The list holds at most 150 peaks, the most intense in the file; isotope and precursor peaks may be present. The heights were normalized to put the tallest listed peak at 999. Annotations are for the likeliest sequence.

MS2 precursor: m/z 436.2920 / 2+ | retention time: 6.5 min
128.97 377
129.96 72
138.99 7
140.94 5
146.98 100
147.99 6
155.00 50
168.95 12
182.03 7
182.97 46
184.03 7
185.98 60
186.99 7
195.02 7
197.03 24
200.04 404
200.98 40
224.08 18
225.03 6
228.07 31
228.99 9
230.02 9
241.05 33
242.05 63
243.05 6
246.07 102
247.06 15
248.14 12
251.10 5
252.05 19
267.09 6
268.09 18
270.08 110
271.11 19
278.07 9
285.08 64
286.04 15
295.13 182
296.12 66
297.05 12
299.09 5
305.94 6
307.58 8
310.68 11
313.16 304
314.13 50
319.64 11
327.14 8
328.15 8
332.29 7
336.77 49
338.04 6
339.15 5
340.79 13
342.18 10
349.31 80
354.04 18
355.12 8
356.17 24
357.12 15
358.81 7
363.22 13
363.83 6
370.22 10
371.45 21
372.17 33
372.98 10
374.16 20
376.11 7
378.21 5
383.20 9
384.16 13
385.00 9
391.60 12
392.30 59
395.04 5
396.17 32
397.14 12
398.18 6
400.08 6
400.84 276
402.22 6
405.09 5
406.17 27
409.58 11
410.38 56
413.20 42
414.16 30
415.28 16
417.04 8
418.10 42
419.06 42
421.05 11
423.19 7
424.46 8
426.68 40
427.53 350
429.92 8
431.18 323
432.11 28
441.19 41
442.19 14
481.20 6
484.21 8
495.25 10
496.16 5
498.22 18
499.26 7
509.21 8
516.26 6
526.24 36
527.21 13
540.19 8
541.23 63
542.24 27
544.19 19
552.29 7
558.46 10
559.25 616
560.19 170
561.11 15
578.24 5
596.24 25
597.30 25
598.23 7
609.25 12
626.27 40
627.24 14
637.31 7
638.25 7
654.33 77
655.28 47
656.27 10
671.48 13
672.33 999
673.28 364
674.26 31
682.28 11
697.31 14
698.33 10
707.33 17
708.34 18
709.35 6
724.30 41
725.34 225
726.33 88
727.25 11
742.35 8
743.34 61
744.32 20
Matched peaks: 128.97 y1-H2O, 146.98 y1, 182.97 b2-NH3, 200.04 b2, 228.07 y2-H2O, 246.07 y2, 285.08 a3, 295.13 b3-H2O, 313.16 b3, 356.17 y3-H2O, 374.16 y3, 400.84 y7^2, 427.53 prec-H2O^2, 431.18 y4, 432.11 y4 isotope, 441.19 b4, 442.19 b4 isotope, 541.23 y5-H2O, 559.25 y5, 560.19 y5 isotope, 626.27 b6, 627.24 b6 isotope, 654.33 y6-H2O, 672.33 y6, 673.28 y6 isotope, 725.34 b7, 726.33 b7 isotope
Leading candidate: AKIKGQVK
Conf.: very high, 99%
Not ruled out: n/a
Modified residues: none; Formula: C39H74N12O10; Monoisotopic mass: 870.5651 Da; Mass error: +5.0 ppm; Matched intensity: 70%; Bonds covered: 7 of 7; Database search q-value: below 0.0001; Species: Escherichia coli; Measured neutral mass: 870.569 Da; Residues the ladder does not order: none

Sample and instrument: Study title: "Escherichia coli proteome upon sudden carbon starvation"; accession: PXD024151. Source organism: Escherichia coli. Conditions of this sample: material: cells. Digestion protease: trypsin. Note that the data were acquired on LTQ Orbitrap Elite with CID fragmentation. Fragment m/z values are accurate only to about 0.5.